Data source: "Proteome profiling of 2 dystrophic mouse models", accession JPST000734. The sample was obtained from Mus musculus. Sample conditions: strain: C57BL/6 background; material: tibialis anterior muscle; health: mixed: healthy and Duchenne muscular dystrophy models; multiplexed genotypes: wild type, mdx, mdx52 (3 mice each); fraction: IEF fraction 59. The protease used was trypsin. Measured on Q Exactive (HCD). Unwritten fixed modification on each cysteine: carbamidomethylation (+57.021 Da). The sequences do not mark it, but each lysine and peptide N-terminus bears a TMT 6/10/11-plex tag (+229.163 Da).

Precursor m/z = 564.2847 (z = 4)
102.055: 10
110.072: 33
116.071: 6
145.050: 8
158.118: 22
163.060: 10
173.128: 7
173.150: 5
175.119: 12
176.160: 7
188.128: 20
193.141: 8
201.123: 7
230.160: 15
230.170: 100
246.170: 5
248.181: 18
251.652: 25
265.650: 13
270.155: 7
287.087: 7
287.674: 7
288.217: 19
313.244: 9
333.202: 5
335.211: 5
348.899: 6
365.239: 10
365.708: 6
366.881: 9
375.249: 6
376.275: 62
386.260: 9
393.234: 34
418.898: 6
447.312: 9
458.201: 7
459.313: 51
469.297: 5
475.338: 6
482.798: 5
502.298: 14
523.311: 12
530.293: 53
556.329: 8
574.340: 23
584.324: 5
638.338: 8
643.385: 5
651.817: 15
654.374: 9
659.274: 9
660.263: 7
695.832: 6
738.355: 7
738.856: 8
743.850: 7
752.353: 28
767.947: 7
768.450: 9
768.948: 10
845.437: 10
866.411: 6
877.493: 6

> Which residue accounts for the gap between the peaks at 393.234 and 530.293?
The spacing comes out at 137.059. That corresponds to histidine (H), residue mass 137.059.

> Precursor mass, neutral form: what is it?
Applying (m/z − 1.00728) × 4 yields 2253.110 Da.

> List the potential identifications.
YHLSDGREDSNLDM[Oxidation]K - 99%

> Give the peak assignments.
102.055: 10 [imm. E]
110.072: 33 [imm. H]
116.071: 6 [unknown]
145.050: 8 [unknown]
158.118: 22 [unknown]
163.060: 10 [unknown]
173.128: 7 [unknown]
173.150: 5 [unknown]
175.119: 12 [unknown]
176.160: 7 [unknown]
188.128: 20 [unknown]
193.141: 8 [unknown]
201.123: 7 [unknown]
230.160: 15 [unknown]
230.170: 100 [tag ion]
246.170: 5 [unknown]
248.181: 18 [unknown]
251.652: 25 [unknown]
265.650: 13 [b2++]
270.155: 7 [unknown]
287.087: 7 [unknown]
287.674: 7 [unknown]
288.217: 19 [unknown]
313.244: 9 [unknown]
333.202: 5 [unknown]
335.211: 5 [unknown]
348.899: 6 [unknown]
365.239: 10 [a1]
365.708: 6 [b4++]
366.881: 9 [unknown]
375.249: 6 [unknown]
376.275: 62 [y1]
386.260: 9 [unknown]
393.234: 34 [b1]
418.898: 6 [unknown]
447.312: 9 [unknown]
458.201: 7 [internal DGRE]
459.313: 51 [y2-CH4SO]
469.297: 5 [unknown]
475.338: 6 [unknown]
482.798: 5 [unknown]
502.298: 14 [a2]
523.311: 12 [y2]
530.293: 53 [b2]
556.329: 8 [unknown]
574.340: 23 [y3-CH4SO]
584.324: 5 [unknown]
638.338: 8 [y3]
643.385: 5 [unknown]
651.817: 15 [b9++]
654.374: 9 [unknown]
659.274: 9 [unknown]
660.263: 7 [unknown]
695.832: 6 [unknown]
738.355: 7 [unknown]
738.856: 8 [unknown]
743.850: 7 [unknown]
752.353: 28 [b11++]
767.947: 7 [unknown]
768.450: 9 [unknown]
768.948: 10 [unknown]
845.437: 10 [b5]
866.411: 6 [b13++]
877.493: 6 [unknown]

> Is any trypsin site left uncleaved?
1, namely after R7.